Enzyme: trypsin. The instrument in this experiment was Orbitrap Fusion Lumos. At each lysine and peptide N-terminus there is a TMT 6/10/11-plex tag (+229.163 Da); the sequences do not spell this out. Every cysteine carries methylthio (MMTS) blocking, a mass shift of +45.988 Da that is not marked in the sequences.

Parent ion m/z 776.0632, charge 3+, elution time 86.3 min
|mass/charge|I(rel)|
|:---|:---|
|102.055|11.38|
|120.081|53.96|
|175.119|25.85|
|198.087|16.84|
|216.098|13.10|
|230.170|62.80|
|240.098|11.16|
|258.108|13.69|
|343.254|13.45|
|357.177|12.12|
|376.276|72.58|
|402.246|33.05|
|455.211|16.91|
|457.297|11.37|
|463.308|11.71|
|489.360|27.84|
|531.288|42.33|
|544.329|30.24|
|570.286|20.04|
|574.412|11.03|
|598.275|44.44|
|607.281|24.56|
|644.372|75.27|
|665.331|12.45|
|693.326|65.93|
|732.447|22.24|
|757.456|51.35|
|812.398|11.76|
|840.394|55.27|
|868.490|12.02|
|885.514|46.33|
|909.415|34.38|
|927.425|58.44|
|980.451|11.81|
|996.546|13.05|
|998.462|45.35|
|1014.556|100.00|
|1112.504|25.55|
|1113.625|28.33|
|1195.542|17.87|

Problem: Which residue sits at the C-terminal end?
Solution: Arginine (R).

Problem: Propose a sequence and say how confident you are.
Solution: INSCFSANTVEQIIENLR
Estimated probability: 99%

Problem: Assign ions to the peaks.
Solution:
ion	m/z
immonium E	102.055
immonium F	120.081
y1	175.119
int. NT-H2O	198.087
int. NT	216.098
intact tag	230.170
int. EQ-H2O	240.098
int. EQ	258.108
b1	343.254
int. VEQ	357.177
y3	402.246
b2	457.297
y4	531.288
b3	544.329
y5	644.372
a4	665.331
b4	693.326
y6	757.456
a5	812.398
b5	840.394
y7-NH3	868.490
y7	885.514
b6-H2O	909.415
b6	927.425
b7-H2O	980.451
y8-H2O	996.546
b7	998.462
y8	1014.556
b8	1112.504
y9	1113.625
b9-H2O	1195.542

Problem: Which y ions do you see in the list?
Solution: y1, y3, y4, y5, y6, y7, y8 and y9.

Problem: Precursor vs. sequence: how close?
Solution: The expected m/z is 776.0626, making the error +0.8 ppm.